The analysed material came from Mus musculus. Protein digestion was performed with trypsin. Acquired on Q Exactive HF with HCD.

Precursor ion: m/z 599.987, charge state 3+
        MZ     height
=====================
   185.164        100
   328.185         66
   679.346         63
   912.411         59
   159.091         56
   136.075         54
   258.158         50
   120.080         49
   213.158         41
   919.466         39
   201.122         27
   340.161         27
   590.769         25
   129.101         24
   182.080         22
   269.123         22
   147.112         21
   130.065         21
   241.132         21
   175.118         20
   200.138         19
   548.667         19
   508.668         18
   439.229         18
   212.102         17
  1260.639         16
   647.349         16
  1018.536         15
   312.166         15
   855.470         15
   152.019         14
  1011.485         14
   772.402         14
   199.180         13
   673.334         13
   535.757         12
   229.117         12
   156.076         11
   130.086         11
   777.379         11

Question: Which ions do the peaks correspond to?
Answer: 147.112: y1 +K, 673.334: y5, 772.402: y6 +V, 919.466: y7 +F, 1018.536: y8 +V, 1260.639: y12, 679.346: y13(2+) +P, 213.158: b2 +VI, 328.185: b3 +D, 129.101: y1-18, 130.086: y1-17, 855.470: y7-64, 647.349: y13-64(2+), 185.164: a2, 201.122: int. ID-28, 212.102: int. PGG, 229.117: int. ID, 269.123: int. PGGG, 340.161: int. PGGGA, 439.229: int. PGGGAV, 120.080: immonium F

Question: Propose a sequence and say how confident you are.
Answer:
1) VIDLPGGGAVFVM[Oxidation]EHLK: very strong, 99%

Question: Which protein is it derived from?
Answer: Fructosamine-3-kinase (Fn3k, Q9ER35), residues 76 to 92.

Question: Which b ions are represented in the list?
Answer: b2 and b3.

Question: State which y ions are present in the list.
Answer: y1, y5, y6, y7, y8, y12 and y13.

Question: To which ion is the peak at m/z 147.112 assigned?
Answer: You are looking at y1 at m/z 147.112, which corresponds to the last residue (K), charge 1+.